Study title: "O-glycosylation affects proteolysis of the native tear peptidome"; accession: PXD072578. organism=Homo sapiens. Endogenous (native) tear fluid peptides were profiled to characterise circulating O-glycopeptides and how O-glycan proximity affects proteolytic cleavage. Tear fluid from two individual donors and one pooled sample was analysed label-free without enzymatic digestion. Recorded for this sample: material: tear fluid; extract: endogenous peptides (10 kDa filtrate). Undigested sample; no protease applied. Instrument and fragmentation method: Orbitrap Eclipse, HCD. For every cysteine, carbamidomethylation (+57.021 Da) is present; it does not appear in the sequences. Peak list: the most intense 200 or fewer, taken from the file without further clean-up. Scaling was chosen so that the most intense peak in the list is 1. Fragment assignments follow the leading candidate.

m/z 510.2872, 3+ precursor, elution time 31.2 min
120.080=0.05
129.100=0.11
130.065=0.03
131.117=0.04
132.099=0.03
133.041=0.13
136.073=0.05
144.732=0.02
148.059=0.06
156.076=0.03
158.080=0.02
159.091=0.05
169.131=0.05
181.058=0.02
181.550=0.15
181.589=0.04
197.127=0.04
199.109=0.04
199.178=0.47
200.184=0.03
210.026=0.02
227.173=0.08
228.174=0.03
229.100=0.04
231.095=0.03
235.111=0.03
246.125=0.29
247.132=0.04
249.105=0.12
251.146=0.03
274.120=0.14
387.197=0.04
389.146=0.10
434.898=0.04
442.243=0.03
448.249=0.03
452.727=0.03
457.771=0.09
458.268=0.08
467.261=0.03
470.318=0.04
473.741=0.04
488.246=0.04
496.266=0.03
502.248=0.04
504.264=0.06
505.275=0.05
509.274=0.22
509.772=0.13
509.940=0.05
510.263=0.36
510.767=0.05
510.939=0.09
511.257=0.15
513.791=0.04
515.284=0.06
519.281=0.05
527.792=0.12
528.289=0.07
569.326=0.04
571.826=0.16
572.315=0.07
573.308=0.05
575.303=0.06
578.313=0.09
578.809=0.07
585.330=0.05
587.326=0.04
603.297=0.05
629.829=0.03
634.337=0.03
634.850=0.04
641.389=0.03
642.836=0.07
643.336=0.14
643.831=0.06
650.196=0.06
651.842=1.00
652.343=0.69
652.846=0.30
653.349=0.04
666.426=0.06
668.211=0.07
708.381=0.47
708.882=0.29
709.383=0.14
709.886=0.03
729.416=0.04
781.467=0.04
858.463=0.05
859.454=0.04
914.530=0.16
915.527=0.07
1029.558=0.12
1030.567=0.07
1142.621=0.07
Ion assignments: {"133.04": "C(cam) immonium", "148.06": "y1", "169.13": "internal PV-CO", "197.13": "internal PV", "199.18": "a2", "227.17": "b2", "228.17": "b2 M+1", "231.10": "y2-H2O", "246.13": "internal LC-CO", "249.11": "y2", "274.12": "internal LC", "387.20": "b3", "389.15": "internal CLD", "434.90": "y11+++", "457.77": "y8++", "470.32": "internal GKRK", "515.28": "y9++", "571.83": "y10++", "642.84": "y11-H2O++", "651.84": "y11++", "652.34": "y11++ M+1", "652.85": "y11++ M+2", "653.35": "y11++ M+3", "708.38": "y12++", "708.88": "y12++ M+1", "709.38": "y12++ M+2", "709.89": "y12++ M+3", "729.42": "y6", "914.53": "y8", "915.53": "y8 M+1", "1029.56": "y9", "1030.57": "y9 M+1"}
Possible identities:
1) LLCLDGKRKPVTE, 99%
Molecular formula: C66H117N19O20S | Monoisotopic mass: 1527.8443 Da | Error: -3.0 ppm | Species: Homo sapiens | Observed mass: 1527.840 Da | Stretches of unproven order: G6-K7, R8-V11